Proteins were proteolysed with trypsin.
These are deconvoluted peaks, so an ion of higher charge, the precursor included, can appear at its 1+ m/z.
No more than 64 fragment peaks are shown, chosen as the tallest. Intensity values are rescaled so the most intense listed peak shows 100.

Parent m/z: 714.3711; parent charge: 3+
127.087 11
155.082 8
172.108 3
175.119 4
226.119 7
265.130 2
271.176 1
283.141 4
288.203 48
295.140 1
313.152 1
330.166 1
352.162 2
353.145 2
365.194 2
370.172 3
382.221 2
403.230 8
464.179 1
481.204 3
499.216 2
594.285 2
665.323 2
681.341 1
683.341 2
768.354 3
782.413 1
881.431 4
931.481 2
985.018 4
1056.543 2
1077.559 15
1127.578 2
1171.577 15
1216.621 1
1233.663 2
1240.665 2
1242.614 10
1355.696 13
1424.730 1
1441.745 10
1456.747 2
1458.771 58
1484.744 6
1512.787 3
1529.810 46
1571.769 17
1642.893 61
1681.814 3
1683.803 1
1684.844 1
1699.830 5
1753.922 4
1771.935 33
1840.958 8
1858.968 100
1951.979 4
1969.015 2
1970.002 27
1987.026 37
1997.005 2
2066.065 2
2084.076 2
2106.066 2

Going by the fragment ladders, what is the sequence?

The neutral mass calculated from the precursor m/z 714.3711 and charge 3+ is 2140.091 Da.

y series, C-terminal residue first, counted from water plus a proton (19.018):
y1 175.119: +156.101 = R
y2 288.203: +113.084 = L/I
y3 403.230: +115.027 = D
y? 768.354: +365.124 = residues not identified by this step
y? 881.431: +113.077 = L/I
y? 1077.559: +196.128 = a gap that could be P + V
y? 1233.663: +156.104 = R
y? 1458.771: +225.108 = a gap that could be P + Q
y? 1529.810: +71.039 = A
y? 1642.893: +113.083 = L/I
y? 1771.935: +129.042 = E
y? 1858.968: +87.033 = S
y? 1987.026: +128.058 = Q
y? 2084.076: +97.050 = P
Spacing between the final y ion and MH+: 57.02 = G

b series from the N-terminal end, starting value H+ (1.007):
b2 155.082: +154.075 = a gap that could be G + P
b3 283.141: +128.059 = Q
b4 370.172: +87.031 = S
b5 499.216: +129.044 = E
b7 683.341: +184.125 = a gap that could be A + L/I

Together the steps give GPQSELA<225.108>R<196.128>L<365.124>DLR, with each open stretch written as its mass. Any L could be I.

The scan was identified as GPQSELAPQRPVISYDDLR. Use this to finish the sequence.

Gap 225.108 -> PQ (225.111)
Gap 196.128 -> PV (196.121)
Gap 365.124 -> SYD (365.122)
The whole peptide comes to 2140.091 Da, against 2140.091 measured.

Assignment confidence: 0.99
Ion assignments: 1858.968: y16 | 1642.893: y14 | 1458.771: y12 | 288.203: y2 | 1529.810: y13 | 1987.026: y17 | 1771.935: y15 | 1970.002: y17-NH3 | 1077.559: y9 | 127.087: a2 | 1441.745: y12-NH3 | 155.082: b2 | 403.230: y3 | 1840.958: y16-H2O | 226.119: internal PQ | 283.141: b3 | 175.119: y1 | 1753.922: y15-H2O | 881.431: y7 | 985.018: y17-H2O++ | 768.354: y6 | 1512.787: y13-NH3 | 481.204: b5-H2O | 370.172: b4 | 2084.076: y18 | 2066.065: y18-H2O | 1233.663: y10 | 665.323: b7-H2O | 499.216: b5 | 352.162: b4-H2O | 353.145: b4-NH3 | 683.341: b7 | 382.221: internal PQR | 1969.015: y17-H2O | 265.130: b3-H2O | 594.285: b6-H2O | 271.176: y2-NH3 | 313.152: internal PQS | 330.166: internal SEL | 295.140: internal PQS-H2O